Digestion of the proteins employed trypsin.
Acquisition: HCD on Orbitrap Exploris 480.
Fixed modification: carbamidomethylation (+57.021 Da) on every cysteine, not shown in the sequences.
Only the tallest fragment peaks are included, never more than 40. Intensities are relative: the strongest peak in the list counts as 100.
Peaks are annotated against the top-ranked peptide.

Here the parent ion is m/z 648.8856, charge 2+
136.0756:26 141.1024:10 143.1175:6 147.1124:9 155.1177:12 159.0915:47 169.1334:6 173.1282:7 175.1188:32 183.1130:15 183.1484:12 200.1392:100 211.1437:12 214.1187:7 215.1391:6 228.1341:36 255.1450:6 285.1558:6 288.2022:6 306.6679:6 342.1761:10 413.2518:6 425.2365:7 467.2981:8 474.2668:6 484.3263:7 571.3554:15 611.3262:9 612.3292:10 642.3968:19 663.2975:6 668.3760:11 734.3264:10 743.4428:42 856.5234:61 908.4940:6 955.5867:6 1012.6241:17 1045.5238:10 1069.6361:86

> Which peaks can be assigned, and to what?
175.1188 -> y(1)+; 484.3263 -> y(4)+; 571.3554 -> y(5)+; 642.3968 -> y(6)+; 743.4428 -> y(7)+; 856.5234 -> y(8)+; 955.5867 -> y(9)+; 1012.6241 -> y(10)+; 1069.6361 -> y(11)+; 228.1341 -> b(2)+; 285.1558 -> b(3)+; 342.1761 -> b(4)+; 467.2981 -> y(4)-NH3+; 200.1392 -> a(2)+; 183.1484 -> int. PI-CO; 211.1437 -> int. PI; 214.1187 -> int. GGV; 215.1391 -> int. LT

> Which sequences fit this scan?
NIGGVLTASPIVR (prob. 99%)